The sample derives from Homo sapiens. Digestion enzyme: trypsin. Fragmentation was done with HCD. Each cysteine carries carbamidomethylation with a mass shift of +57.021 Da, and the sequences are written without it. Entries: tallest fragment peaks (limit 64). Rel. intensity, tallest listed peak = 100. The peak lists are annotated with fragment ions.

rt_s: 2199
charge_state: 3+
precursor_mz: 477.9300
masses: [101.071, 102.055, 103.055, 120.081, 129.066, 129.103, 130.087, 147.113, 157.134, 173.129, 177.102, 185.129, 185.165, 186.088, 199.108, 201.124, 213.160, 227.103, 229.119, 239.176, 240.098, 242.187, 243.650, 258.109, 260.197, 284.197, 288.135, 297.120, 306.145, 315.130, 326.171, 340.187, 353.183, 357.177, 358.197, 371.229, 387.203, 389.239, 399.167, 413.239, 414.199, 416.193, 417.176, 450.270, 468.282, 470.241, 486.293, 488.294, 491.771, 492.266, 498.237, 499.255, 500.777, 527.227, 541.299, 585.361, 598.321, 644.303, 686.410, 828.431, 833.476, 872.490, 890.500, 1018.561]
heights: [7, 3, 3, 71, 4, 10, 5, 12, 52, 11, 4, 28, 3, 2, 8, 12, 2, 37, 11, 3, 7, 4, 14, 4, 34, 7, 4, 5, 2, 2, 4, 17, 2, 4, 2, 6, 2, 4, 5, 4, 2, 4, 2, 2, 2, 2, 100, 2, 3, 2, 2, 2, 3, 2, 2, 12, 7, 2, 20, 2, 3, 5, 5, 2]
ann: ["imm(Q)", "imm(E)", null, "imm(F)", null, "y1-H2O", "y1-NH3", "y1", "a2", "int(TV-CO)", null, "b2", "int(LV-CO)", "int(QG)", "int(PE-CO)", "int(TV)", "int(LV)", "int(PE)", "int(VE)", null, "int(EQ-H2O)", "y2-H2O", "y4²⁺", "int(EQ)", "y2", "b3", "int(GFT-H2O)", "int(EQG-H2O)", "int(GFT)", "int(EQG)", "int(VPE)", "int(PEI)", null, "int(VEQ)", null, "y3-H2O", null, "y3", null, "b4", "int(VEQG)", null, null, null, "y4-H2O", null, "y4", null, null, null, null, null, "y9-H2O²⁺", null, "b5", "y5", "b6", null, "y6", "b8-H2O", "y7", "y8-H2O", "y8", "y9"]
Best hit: ALVEQGFTVPEIK via the M+1 peak (0.90)
Molecular formula: C66H107N15O20
Calculated monoisotopic mass: 1429.7817 Da
Intensity explained: 92%
Cleavages seen: 11 of 12
From protein: Apolipoprotein B-100 (APOB, P04114)
Measured neutral mass: 1430.768 Da (M+1 peak)
Residues the ladder does not order: A1-L2